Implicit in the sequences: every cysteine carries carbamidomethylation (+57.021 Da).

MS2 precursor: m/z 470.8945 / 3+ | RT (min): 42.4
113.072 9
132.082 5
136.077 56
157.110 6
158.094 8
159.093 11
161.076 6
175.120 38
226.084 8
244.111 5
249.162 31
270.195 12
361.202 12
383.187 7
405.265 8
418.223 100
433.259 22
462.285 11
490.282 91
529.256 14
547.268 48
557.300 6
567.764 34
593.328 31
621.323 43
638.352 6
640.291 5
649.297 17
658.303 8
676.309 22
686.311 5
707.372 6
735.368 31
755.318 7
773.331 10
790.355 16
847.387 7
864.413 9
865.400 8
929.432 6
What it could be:
#1 RLYGMNEEGWR	near certain, 99%
Mods: none
Formula: C61H91N19O18S
Calculated mass: 1409.6510 Da
Precursor error: +7.5 ppm
Backbone bonds with an ion: 9 of 10
Precursor neutral mass: 1409.662 Da
Assigned peaks: 418.223 y3; 490.282 b4; 136.077 imm(Y); 547.268 y4; 621.323 b5; 175.120 y1; 735.368 b6; 593.328 a5; 676.309 y5; 433.259 b3; 790.355 y6; 529.256 y4-H2O; 270.195 b2; 361.202 y2; 159.093 imm(W); 462.285 a4; 773.331 y6-NH3; 864.413 b7; 158.094 y1-NH3; 658.303 y5-H2O; 405.265 a3; 847.387 b7-NH3; 707.372 a6; 157.110 y1-H2O; 244.111 int. GW

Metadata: Source organism: Homo sapiens. Fragmented by HCD.